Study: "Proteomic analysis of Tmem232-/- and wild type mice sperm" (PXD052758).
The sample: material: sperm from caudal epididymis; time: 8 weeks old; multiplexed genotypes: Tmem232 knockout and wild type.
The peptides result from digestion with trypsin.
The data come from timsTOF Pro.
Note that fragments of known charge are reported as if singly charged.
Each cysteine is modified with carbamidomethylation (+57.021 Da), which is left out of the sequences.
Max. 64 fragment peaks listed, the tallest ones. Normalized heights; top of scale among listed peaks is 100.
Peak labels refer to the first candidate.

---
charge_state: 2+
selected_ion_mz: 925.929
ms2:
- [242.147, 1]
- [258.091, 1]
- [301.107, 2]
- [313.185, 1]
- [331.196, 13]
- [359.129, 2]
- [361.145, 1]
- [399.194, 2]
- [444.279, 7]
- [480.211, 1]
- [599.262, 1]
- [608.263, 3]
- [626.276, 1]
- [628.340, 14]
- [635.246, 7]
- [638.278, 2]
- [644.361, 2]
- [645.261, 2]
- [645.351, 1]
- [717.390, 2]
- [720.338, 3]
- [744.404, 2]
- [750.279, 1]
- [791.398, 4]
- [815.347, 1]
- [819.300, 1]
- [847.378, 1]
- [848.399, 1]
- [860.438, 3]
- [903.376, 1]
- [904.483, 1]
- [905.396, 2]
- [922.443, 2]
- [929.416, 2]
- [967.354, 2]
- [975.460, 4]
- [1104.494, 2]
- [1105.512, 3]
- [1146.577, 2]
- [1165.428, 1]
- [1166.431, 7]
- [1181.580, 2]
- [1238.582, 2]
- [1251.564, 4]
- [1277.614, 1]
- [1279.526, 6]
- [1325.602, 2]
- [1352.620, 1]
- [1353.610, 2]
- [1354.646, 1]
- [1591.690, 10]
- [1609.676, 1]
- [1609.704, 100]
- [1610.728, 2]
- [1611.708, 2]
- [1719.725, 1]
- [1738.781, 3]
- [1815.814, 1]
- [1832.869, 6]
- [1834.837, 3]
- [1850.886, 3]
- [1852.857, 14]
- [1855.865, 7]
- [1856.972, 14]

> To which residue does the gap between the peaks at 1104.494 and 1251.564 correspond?
The step is 147.070; phenylalanine (F) has residue mass 147.068 and matches it.

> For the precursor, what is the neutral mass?
It comes to 1849.843 Da, via (m/z − 1.00728) × 2.

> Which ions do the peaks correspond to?
y3 +PSK 331.20, y4 +L 444.28, y6 +AE 644.36, y8 +SE 860.44, y9 +D 975.46, y10 +E 1104.49, y11 +F 1251.56, y12 +T 1352.62, y14 +PC 1609.70, b2 +LQ 242.15, y3-H2O 313.19, y14-H2O 1591.69, y15-H2O 1719.73, int PC 258.09, int PCTFE 635.25, int PCTFED 750.28

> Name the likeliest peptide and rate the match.
LQPCTFEDSEAELPSK
Assignment confidence: confident

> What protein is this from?
Testis-specific expressed protein 55 (Tex55, A6X8Z9), residues 227 to 242.

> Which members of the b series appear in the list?
b2.

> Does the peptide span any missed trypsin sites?
There are none.

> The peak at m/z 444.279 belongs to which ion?
Assignment for m/z 444.279: y4, i.e. the last 4 residues (LPSK), charge 1+.